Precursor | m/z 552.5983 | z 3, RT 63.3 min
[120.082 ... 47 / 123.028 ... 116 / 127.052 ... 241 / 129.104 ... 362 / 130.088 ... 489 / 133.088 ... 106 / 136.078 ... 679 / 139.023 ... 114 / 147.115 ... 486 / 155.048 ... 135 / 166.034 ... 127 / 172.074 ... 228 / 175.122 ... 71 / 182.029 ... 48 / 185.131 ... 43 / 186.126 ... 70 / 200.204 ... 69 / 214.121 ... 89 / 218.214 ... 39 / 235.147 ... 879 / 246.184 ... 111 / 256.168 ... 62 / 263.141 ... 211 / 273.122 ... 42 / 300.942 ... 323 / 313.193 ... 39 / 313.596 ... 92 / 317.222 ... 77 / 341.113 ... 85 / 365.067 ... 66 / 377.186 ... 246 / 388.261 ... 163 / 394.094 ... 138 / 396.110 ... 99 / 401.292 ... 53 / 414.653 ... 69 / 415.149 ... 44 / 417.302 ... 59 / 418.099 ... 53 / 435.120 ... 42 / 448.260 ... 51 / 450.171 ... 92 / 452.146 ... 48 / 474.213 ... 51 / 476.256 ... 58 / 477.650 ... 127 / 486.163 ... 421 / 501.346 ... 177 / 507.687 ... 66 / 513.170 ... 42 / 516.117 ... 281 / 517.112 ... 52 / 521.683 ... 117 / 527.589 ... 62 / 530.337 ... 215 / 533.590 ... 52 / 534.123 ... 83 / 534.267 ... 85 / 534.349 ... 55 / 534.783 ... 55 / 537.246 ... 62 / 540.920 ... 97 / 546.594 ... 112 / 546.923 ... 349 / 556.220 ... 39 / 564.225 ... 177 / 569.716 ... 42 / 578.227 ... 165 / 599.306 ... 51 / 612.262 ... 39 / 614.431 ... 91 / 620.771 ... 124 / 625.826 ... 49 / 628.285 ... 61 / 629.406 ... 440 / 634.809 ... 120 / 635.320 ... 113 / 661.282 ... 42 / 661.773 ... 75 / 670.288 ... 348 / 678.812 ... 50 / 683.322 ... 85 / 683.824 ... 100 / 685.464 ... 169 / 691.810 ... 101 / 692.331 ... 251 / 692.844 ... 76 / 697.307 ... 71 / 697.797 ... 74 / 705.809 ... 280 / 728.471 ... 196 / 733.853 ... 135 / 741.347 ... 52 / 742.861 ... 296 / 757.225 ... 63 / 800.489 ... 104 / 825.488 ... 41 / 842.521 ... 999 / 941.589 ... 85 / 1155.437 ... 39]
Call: GNTDAEMVDALIAAVK with a calcium ion in place of two protons (+37.947 Da); the site is not settled (confidence 0.90)
Source protein: Aldehyde-alcohol dehydrogenase (adhE, A0AB35G039) | Location: 826-841 | Organism: Leuconostoc gelidum
Peak annotations: y(1)-H2O = 129.104, y(1)-NH3 = 130.088, y(1) = 147.115, b(2)-NH3 = 155.048, b(2) = 172.074, y(2) = 246.184, internal IAA = 256.168, b(3) = 273.122, y(3) = 317.222, y(4) = 388.261, y(5) = 501.346, y(15) 3+ = 533.590, parent-H2O 3+ = 546.594, parent-NH3 3+ = 546.923, y(11) 2+ = 599.306, y(6) = 614.431, y(12)-H2O 2+ = 625.826, y(13)-H2O 2+ = 683.322, y(13)-NH3 2+ = 683.824, y(7) = 685.464, y(13) 2+ = 692.331, y(14)-H2O 2+ = 733.853, y(14) 2+ = 742.861, b(7) = 757.225, y(8) = 800.489, b(11) = 1155.437

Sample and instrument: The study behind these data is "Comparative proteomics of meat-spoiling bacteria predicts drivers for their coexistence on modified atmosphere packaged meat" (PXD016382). Experimental condition: material: bacterial cells; medium: meat simulation medium; time: exponential growth phase. Cleaved with trypsin. Instrument: Q Exactive HF-X, HCD.